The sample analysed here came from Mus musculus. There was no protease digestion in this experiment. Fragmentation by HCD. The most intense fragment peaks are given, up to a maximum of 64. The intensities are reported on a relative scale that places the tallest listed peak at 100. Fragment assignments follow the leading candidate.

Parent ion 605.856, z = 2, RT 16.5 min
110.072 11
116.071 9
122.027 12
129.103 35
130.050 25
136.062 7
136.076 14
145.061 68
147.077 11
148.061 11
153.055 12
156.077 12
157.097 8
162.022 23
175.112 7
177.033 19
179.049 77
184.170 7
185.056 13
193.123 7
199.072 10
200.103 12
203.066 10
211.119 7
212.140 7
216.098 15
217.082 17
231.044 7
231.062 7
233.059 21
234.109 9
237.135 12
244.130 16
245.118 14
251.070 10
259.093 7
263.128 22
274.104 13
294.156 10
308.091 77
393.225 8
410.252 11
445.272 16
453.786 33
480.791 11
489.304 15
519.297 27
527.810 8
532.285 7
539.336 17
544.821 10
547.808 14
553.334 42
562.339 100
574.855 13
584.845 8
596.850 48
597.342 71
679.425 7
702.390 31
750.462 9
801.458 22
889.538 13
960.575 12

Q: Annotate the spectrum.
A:
234.109 y(2) +QS
532.285 y(5) +ARA
702.390 y(7) +GL
801.458 y(8) +V
527.810 y(10)++ +PR
157.097 b(2) +VG
410.252 b(4) +PR
679.425 b(7) +VGL
750.462 b(8) +A
453.786 b(9)++ +R
489.304 b(10)++ +A
553.334 b(11)++ +Q
216.098 y(2)-H2O
217.082 y(2)-NH3
519.297 y(10)-NH3++
547.808 y(11)-NH3++
393.225 b(4)-NH3
889.538 b(9)-NH3
445.272 b(9)-NH3++
960.575 b(10)-NH3
480.791 b(10)-NH3++
544.821 b(11)-NH3++
129.103 a(2)
596.850 parent-H2O++
597.342 parent-NH3++
200.103 int(AQ)

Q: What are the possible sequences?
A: VGPRVGLARAQS [0.99]